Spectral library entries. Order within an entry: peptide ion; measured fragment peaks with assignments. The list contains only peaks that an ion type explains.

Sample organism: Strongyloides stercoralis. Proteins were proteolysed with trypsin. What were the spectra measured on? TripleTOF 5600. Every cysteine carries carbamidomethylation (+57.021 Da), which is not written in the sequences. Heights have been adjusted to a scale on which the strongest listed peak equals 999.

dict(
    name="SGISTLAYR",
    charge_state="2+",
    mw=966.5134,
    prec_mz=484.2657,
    mz_array=[136.079, 145.062, 175.122, 230.152, 235.110, 258.147, 321.158, 327.170, 338.182, 345.179, 409.223, 475.262, 522.308, 623.352, 692.374, 710.386, 823.469, 880.512],
    intensity_array=[19, 31, 50, 38, 19, 96, 35, 23, 37, 28, 150, 21, 129, 157, 26, 999, 50, 23],
    ann=["imm. Y", "b2", "y1", "a3", "int AY", "b3", "y2-NH3", "b4-H2O", "y2", "b4", "y3", "prec-H2O^2+", "y4", "y5", "y6-H2O", "y6", "y7", "y8"]
)
Est. probability: 99%